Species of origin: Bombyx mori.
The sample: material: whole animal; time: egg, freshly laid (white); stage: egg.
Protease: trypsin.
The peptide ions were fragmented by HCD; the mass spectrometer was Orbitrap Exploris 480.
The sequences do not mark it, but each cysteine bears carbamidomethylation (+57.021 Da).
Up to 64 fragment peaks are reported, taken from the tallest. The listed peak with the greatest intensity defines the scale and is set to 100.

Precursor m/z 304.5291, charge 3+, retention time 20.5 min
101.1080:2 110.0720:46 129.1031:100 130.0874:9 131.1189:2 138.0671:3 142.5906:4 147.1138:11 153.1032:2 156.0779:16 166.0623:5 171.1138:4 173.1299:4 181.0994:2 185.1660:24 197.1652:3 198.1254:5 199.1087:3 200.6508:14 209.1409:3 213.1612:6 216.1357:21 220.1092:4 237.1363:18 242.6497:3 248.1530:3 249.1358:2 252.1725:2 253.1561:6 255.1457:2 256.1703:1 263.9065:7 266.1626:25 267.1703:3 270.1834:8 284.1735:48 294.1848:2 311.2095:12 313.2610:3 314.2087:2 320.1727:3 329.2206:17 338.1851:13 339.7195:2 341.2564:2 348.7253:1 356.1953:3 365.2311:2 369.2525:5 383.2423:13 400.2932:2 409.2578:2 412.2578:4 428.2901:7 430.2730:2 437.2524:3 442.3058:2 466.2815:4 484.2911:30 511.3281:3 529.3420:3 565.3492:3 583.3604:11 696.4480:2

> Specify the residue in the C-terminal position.
Lysine, i.e. K.

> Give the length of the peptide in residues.
Residues: 8.

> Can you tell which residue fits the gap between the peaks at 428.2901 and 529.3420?
The step is 101.0519; threonine (T) has residue mass 101.0477 and matches it.

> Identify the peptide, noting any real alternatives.
SKLVTVHK
Conf.: confident

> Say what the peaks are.
y1-H2O = 129.1031; y2 = 284.1735; imm. H = 110.0720; y4 = 484.2911; y2-H2O = 266.1626; internal LV-CO = 185.1660; b2 = 216.1357; internal VH = 237.1363; b3 = 329.2206; internal TVH = 338.1851; y3 = 383.2423; b3-H2O = 311.2095; y1 = 147.1138; y5 = 583.3604; y1-NH3 = 130.0874; b4 = 428.2901; internal LV = 213.1612; b2-H2O = 198.1254; y2^2 = 142.5906; y4-H2O = 466.2815; y5-H2O = 565.3492; internal TVH-H2O = 320.1727; internal VH-CO = 209.1409; b2-NH3 = 199.1087; b5-H2O = 511.3281; b5 = 529.3420; y4^2 = 242.6497; internal VTVH = 437.2524; internal KLV = 341.2564; internal LVT = 314.2087; a4 = 400.2932; y6 = 696.4480; y6-H2O^2 = 339.7195; imm. K = 101.1080; y3-H2O = 365.2311; internal KLVT = 442.3058; b5-H2O^2 = 256.1703; y6^2 = 348.7253

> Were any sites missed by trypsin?
Yes; the enzyme missed 1, after K2.

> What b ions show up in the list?
b2, b3, b4 and b5.

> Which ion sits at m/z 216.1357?
For m/z 216.1357, the assignment is b2: the first 2 residues (SK), charge 1+.